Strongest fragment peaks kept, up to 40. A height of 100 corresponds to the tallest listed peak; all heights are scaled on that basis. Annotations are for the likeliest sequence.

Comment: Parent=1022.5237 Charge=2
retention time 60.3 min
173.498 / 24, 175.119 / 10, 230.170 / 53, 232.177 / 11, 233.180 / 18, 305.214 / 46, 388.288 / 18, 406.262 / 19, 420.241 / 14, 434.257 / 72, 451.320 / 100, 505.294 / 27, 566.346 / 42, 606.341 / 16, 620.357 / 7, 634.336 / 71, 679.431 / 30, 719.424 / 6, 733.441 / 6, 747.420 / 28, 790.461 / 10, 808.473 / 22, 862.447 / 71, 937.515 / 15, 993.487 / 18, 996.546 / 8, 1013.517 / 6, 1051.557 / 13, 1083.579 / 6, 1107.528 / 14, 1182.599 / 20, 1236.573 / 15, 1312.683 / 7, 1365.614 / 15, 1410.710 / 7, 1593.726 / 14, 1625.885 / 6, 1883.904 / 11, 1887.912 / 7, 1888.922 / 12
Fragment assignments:
y1 451.32
b1 434.26
b5 862.45
b3 634.34
cleaved tag 305.21
y2 566.35
y3 679.43
b4 747.42
b2 505.29
y4 808.47
y7 1182.60
a1 406.26
b6 993.49
a3 606.34
b8 1236.57
y5 937.52
b9 1365.61
b11 1593.73
b7 1107.53
y6 1051.56
y4-H2O 790.46
y9 1410.71
prec-H2O++ 1013.52
a4 719.42
Proposed sequence: [TMTpro]-EAELDMNEELDK[TMTpro]
Match confidence: confident, 99%
Modifications: a TMTpro tag on the N-terminus and a TMTpro tag on K12 | Theoretical neutral mass: 2043.0327 Da | Mass error: +0.1 ppm | Matched intensity: 76% | Taxon: Rattus norvegicus | Precursor neutral mass: 2043.033 Da | Residues the ladder does not order: none

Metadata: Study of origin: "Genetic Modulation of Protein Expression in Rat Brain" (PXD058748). The specimen is from Rattus norvegicus. Sample details: material: whole brain. The protease here was trypsin. The spectra come from Orbitrap Fusion, and fragmentation was by HCD.